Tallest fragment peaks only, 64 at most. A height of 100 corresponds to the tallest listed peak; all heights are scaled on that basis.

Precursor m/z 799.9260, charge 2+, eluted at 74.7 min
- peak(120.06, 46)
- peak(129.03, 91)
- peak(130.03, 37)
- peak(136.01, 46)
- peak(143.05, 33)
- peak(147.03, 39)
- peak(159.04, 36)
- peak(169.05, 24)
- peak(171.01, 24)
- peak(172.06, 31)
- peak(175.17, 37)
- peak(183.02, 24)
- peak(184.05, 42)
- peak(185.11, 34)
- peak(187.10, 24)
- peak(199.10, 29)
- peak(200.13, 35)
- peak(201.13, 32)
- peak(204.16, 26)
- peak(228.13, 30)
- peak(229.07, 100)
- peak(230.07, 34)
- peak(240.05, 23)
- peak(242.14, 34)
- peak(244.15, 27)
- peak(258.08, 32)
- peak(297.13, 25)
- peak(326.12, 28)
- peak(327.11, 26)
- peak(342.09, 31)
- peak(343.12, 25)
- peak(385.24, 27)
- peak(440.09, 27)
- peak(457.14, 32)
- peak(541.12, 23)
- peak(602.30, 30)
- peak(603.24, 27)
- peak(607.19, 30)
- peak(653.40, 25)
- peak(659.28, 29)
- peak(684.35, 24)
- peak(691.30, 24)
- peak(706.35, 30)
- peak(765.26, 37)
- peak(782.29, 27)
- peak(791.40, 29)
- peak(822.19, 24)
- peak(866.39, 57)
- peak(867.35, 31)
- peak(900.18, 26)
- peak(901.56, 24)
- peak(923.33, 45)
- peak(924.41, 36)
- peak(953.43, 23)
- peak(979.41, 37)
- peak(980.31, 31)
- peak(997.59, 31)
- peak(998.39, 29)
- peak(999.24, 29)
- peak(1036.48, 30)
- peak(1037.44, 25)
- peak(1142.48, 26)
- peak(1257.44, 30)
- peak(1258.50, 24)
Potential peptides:
  (cam)-GNIDYITYTQILK - tentative, 50%
Explained peaks:
- peak(120.06, 46) <none>
- peak(129.03, 91) <y_1-H2O+>
- peak(130.03, 37) <none>
- peak(136.01, 46) <Y immonium>
- peak(143.05, 33) <none>
- peak(147.03, 39) <y_1+>
- peak(159.04, 36) <none>
- peak(169.05, 24) <none>
- peak(171.01, 24) <none>
- peak(172.06, 31) <none>
- peak(175.17, 37) <none>
- peak(183.02, 24) <none>
- peak(184.05, 42) <none>
- peak(185.11, 34) <none>
- peak(187.10, 24) <none>
- peak(199.10, 29) <none>
- peak(200.13, 35) <none>
- peak(201.13, 32) <none>
- peak(204.16, 26) <none>
- peak(228.13, 30) <none>
- peak(229.07, 100) <b_2+>
- peak(230.07, 34) <none>
- peak(240.05, 23) <none>
- peak(242.14, 34) <y_2-H2O+>
- peak(244.15, 27) <none>
- peak(258.08, 32) <none>
- peak(297.13, 25) <none>
- peak(326.12, 28) <none>
- peak(327.11, 26) <none>
- peak(342.09, 31) <b_3+>
- peak(343.12, 25) <none>
- peak(385.24, 27) <none>
- peak(440.09, 27) <b_4-NH3+>
- peak(457.14, 32) <b_4+>
- peak(541.12, 23) <none>
- peak(602.30, 30) <y_5+>
- peak(603.24, 27) <none>
- peak(607.19, 30) <none>
- peak(653.40, 25) <none>
- peak(659.28, 29) <none>
- peak(684.35, 24) <none>
- peak(691.30, 24) <none>
- peak(706.35, 30) <none>
- peak(765.26, 37) <y_6+>
- peak(782.29, 27) <none>
- peak(791.40, 29) <none>
- peak(822.19, 24) <none>
- peak(866.39, 57) <y_7+>
- peak(867.35, 31) <y_7+ M+1>
- peak(900.18, 26) <none>
- peak(901.56, 24) <none>
- peak(923.33, 45) <none>
- peak(924.41, 36) <none>
- peak(953.43, 23) <none>
- peak(979.41, 37) <y_8+ or b_8-H2O+>
- peak(980.31, 31) <none>
- peak(997.59, 31) <none>
- peak(998.39, 29) <none>
- peak(999.24, 29) <none>
- peak(1036.48, 30) <none>
- peak(1037.44, 25) <none>
- peak(1142.48, 26) <y_9+>
- peak(1257.44, 30) <y_10+>
- peak(1258.50, 24) <y_10+ M+1>

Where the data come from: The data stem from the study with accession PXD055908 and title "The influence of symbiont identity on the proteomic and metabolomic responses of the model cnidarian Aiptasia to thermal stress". The sample comes from Exaiptasia diaphana. Conditions of this sample: material: host tissue fraction (symbionts removed). The protease used was trypsin. Instrument: Orbitrap Fusion Lumos; fragmentation: HCD. Low-resolution MS/MS; allow 0.5 m/z on fragment masses.